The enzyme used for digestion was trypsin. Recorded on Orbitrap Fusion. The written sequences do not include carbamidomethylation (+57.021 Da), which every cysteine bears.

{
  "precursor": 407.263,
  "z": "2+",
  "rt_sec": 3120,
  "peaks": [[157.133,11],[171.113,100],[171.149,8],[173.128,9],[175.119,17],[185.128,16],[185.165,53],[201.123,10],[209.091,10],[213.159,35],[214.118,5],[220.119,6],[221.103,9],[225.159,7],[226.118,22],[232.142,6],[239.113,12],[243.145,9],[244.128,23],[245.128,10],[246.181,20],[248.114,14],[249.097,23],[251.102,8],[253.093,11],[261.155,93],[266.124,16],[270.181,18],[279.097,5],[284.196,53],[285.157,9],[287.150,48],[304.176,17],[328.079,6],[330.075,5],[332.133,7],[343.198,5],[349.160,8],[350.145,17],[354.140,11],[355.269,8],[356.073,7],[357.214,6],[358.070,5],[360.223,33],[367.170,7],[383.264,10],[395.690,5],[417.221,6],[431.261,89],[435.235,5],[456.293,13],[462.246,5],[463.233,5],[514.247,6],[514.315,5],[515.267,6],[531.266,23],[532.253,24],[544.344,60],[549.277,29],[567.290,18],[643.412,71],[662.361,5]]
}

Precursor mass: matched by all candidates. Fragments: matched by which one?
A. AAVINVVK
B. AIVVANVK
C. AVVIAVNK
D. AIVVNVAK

It is C, AVVIAVNK. Looking at matched b and y ions, we get 1 for A, 6 for B, 8 for C and 4 for D.

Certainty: confident
Matched peaks: b2 = 171.113, y2 = 261.155, y4 = 431.261, y6 = 643.412, y5 = 544.344, int. VIA = 284.196, int. VI-CO = 185.165, int. VI = 213.159, y3 = 360.223, y2-NH3 = 244.128, b3 = 270.181, int. IA = 185.128, int. IA-CO = 157.133, b4 = 383.264, int. AVN = 285.157, y2-H2O = 243.145, a4 = 355.269, y3-NH3 = 343.198, int. VN = 214.118